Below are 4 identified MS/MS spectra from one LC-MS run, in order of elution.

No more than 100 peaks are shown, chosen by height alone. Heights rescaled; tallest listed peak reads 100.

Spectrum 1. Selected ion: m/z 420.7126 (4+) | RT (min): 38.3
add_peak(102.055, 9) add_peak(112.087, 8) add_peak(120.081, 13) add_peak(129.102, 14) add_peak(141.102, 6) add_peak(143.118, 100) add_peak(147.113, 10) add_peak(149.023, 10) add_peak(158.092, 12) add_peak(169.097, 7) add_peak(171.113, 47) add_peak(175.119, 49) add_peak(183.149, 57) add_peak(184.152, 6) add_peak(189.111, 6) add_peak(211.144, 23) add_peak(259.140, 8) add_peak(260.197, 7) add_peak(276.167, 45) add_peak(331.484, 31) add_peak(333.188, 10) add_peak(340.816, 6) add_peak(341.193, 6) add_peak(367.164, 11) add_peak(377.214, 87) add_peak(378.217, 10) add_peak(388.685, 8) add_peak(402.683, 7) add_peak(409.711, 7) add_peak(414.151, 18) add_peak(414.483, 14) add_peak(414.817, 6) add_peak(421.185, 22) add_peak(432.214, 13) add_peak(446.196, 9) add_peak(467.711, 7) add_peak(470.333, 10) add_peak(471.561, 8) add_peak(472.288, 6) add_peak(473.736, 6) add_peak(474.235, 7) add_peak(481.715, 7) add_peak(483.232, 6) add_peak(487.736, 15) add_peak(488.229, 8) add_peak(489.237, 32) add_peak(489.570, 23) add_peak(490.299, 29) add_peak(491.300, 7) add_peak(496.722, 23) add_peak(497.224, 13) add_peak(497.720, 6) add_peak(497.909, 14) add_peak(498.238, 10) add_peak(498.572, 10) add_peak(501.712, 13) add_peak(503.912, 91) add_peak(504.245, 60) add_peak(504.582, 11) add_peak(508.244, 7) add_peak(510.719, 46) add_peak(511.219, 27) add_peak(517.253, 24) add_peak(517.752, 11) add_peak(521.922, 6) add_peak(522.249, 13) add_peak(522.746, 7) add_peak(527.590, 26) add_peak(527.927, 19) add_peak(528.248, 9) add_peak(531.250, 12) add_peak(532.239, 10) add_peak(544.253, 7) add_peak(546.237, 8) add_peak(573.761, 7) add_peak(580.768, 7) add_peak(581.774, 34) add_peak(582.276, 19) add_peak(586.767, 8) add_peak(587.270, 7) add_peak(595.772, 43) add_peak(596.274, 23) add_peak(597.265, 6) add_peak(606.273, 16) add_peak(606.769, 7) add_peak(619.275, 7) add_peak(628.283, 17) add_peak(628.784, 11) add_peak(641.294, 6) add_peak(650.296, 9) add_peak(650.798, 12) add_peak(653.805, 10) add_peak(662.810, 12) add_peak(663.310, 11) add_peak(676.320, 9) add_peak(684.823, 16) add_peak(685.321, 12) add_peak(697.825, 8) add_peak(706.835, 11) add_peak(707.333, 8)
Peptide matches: {"VAPLAENLQSELTTR with a calcium ion in place of two protons (+37.947 Da); the site is not settled": 0.90}
Ions assigned:
- Imm-E, 102.055
- Imm-R-17, 112.087
- a2, 143.118
- y1-17, 158.092
- b2, 171.113
- y1, 175.119
- y3(2+), 189.111
- y2-17, 259.140
- y2, 276.167
- y3, 377.214
- y3+i, 378.217
- y4-18, 472.288
- y4, 490.299
- y4+i, 491.300
- b6, 619.275
- y11-18(2+), 641.294
- y11(2+), 650.296
- y11(2+)+i, 650.798
- y12(2+), 706.835
- y12(2+)+i, 707.333

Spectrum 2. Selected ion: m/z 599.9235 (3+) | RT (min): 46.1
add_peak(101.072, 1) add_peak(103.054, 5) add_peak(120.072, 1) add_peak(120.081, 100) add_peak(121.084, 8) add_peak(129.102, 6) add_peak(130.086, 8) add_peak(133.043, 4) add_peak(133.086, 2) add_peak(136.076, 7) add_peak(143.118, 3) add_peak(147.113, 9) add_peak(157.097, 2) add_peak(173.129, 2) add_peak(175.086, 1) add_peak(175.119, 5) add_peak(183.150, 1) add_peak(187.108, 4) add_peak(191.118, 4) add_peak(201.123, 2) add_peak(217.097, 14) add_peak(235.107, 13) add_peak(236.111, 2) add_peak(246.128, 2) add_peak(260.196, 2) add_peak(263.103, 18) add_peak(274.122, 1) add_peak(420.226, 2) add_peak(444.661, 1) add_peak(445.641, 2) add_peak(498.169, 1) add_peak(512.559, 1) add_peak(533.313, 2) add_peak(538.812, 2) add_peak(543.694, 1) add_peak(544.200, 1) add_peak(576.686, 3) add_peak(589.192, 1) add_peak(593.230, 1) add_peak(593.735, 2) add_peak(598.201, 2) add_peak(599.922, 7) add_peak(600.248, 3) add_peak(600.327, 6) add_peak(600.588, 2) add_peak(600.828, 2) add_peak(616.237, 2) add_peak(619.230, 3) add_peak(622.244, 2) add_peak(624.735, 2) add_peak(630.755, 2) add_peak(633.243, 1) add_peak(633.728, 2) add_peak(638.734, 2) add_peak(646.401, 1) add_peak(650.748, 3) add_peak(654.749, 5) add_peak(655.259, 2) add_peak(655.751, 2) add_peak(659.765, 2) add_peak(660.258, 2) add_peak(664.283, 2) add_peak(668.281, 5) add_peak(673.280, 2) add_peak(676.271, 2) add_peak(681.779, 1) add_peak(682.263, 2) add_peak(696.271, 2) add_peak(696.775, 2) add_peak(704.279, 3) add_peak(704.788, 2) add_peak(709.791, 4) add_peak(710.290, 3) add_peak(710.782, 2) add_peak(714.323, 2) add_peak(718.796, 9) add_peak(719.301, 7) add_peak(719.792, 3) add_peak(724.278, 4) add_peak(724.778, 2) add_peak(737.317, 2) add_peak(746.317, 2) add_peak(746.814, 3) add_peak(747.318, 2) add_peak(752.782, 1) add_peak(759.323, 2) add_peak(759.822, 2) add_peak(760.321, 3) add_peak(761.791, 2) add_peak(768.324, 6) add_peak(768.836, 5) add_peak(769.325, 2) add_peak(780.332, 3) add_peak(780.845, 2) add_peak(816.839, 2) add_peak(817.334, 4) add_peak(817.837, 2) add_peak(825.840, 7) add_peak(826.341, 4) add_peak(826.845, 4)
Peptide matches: {"FDVTGSC(+57.02)SMELLC(+57.02)IK and a calcium ion in place of two protons (+37.947 Da), position not fixed by the fragments": 0.90}
Ions assigned:
- Imm-F, 120.081
- Imm-F+i, 121.084
- y1-18, 129.102
- y1-17, 130.086
- Imm-C(cam), 133.043
- y1, 147.113
- internal VT-28, 173.129
- internal VT, 201.123
- a2, 235.107
- a2+i, 236.111
- internal LC(+57.02)-28, 246.128
- y2, 260.196
- b2, 263.103
- internal LC(+57.02), 274.122
- y3, 420.226
- y13(3+), 512.559
- y4, 533.313
- prec(3+), 599.922
- y10-18(2+), 630.755
- y5, 646.401
- y11-17(2+), 659.765
- y11(2+), 668.281
- y12-18(2+), 709.791
- y12-18(2+)+i, 710.290
- y12(2+), 718.796
- y12(2+)+i, 719.301
- y13-18(2+), 759.323
- y13-18(2+)+i, 759.822
- y13(2+), 768.324
- y14-18(2+), 816.839
- y14-17(2+), 817.334
- y14-17(2+)+i, 817.837
- y14(2+), 825.840
- y14(2+)+i, 826.341
- y14(2+)+2i, 826.845

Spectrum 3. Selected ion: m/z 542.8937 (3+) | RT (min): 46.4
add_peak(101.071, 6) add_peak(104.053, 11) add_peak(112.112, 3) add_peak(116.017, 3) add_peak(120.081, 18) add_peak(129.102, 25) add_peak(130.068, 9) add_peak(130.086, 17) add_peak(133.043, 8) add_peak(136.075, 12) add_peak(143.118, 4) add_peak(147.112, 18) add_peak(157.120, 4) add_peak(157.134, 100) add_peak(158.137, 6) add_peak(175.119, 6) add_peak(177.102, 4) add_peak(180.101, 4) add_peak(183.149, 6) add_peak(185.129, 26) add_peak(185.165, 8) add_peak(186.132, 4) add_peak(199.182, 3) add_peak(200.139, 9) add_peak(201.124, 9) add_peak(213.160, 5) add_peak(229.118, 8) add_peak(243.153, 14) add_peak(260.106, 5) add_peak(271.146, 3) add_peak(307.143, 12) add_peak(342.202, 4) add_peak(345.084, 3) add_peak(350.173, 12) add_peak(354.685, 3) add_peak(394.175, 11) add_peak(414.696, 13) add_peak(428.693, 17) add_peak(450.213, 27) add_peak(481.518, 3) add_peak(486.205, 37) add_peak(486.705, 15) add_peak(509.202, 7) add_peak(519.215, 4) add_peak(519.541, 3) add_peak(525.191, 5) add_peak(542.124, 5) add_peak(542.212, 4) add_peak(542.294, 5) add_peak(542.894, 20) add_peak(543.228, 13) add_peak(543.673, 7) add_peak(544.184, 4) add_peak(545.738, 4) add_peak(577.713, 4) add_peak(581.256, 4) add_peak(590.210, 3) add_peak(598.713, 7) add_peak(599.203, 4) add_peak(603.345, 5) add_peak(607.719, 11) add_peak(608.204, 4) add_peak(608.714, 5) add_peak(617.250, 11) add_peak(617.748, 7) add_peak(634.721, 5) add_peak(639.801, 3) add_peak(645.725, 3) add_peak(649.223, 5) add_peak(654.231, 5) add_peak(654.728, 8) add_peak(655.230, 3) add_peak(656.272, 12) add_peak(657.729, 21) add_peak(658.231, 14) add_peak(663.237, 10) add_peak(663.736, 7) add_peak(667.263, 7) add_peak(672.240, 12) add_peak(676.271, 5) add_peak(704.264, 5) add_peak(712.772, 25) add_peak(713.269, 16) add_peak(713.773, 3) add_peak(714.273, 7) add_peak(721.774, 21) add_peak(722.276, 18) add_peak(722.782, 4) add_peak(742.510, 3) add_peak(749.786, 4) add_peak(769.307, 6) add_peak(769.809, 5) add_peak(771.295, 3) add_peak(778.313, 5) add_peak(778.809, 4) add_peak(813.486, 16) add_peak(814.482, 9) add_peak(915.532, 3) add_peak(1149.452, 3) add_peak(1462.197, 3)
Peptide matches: {"ALVEYLEDFDSC(+57.02)K plus a calcium ion in place of two protons (+37.947 Da), site not determined": 0.90}
Ions assigned:
- Imm-F, 120.081
- y1-18, 129.102
- y1-17, 130.086
- Imm-C(cam), 133.043
- Imm-Y, 136.075
- y1, 147.112
- a2, 157.134
- a2+i, 158.137
- b2, 185.129
- internal LV-28, 185.165
- b2+i, 186.132
- internal VE-28, 201.124
- internal LV, 213.160
- internal VE, 229.118
- y2, 307.143
- internal LVE, 342.202
- y3, 394.175
- y11(3+), 481.518
- y4, 509.202
- y12(3+), 519.215
- prec(3+), 542.894
- prec(3+)+i, 543.228
- y9-18(2+), 598.713
- y9-17(2+), 599.203
- y9(2+), 607.719
- y5, 656.272
- y10-18(2+), 663.237
- y10-18(2+)+i, 663.736
- y10(2+), 672.240
- y11-18(2+), 712.772
- y11-18(2+)+i, 713.269
- y11-18(2+)+2i, 713.773
- y11(2+), 721.774
- y11(2+)+i, 722.276
- y11(2+)+2i, 722.782
- y12-18(2+), 769.307
- y12-18(2+)+i, 769.809
- y6, 771.295
- y12(2+), 778.313
- y12(2+)+i, 778.809

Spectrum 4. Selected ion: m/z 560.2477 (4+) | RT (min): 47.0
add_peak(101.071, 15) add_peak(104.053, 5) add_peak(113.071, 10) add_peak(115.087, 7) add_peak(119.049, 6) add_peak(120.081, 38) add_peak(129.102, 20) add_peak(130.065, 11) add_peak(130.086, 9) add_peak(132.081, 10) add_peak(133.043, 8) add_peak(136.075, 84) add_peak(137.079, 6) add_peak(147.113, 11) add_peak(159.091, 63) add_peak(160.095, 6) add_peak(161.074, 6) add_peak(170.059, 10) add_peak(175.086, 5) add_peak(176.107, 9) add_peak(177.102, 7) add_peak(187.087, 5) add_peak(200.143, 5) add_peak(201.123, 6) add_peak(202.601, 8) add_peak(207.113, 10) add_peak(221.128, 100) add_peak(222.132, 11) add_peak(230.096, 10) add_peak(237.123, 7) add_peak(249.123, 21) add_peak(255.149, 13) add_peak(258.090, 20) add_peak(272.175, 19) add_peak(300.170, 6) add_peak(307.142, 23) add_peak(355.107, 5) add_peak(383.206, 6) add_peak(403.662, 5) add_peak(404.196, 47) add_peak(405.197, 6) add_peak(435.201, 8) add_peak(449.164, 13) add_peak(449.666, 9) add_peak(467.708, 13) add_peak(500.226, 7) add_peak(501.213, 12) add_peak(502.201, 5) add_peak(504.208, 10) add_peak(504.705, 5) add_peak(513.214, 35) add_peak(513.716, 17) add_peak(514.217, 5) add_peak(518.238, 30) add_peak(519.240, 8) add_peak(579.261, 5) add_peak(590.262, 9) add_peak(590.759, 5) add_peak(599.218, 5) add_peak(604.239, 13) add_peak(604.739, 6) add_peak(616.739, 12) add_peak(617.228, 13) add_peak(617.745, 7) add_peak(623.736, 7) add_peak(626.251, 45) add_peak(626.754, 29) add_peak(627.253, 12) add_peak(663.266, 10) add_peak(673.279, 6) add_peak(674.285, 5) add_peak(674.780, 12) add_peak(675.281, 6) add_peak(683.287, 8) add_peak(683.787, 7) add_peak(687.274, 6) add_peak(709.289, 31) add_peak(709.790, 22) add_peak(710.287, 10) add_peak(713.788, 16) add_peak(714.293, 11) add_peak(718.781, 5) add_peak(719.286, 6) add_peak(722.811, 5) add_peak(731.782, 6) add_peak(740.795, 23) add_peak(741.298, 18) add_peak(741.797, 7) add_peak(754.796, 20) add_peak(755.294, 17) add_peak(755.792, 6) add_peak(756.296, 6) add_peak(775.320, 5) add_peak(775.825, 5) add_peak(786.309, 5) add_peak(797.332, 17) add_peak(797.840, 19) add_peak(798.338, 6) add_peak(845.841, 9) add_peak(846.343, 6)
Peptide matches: {"TFWLTYTGQDPC(+57.02)LVNPC(+57.02)K with a calcium ion in place of two protons (+37.947 Da) (unlocalised)": 0.90}
Ions assigned:
- Imm-Q, 101.071
- Imm-F, 120.081
- y1-18, 129.102
- y1-17, 130.086
- Imm-C(cam), 133.043
- Imm-Y, 136.075
- Imm-Y+i, 137.079
- y1, 147.113
- Imm-W, 159.091
- Imm-W+i, 160.095
- y3(2+), 202.601
- a2, 221.128
- a2+i, 222.132
- internal PC(+57.02)-28, 230.096
- b2, 249.123
- internal PC(+57.02), 258.090
- internal WL-28, 272.175
- internal WL, 300.170
- y2, 307.142
- y3, 404.196
- y3+i, 405.197
- b3, 435.201
- y4-18, 500.226
- y4-17, 501.213
- y4, 518.238
- y4+i, 519.240
- y11(2+), 663.266
- y12(2+), 713.788
- y12(2+)+i, 714.293
- y13-18(2+), 786.309
- y14(2+), 845.841
- y14(2+)+i, 846.343

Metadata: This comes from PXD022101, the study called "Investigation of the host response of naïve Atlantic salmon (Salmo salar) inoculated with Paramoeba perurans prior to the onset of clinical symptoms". Species: Salmo salar. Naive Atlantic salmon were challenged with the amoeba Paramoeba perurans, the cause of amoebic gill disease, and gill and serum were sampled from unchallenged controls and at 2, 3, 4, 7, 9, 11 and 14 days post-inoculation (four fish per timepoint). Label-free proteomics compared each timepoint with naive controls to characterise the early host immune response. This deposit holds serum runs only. The sample: material: blood serum. Peptides were generated by digestion with trypsin. Precursors were fragmented using HCD; instrument: Q Exactive.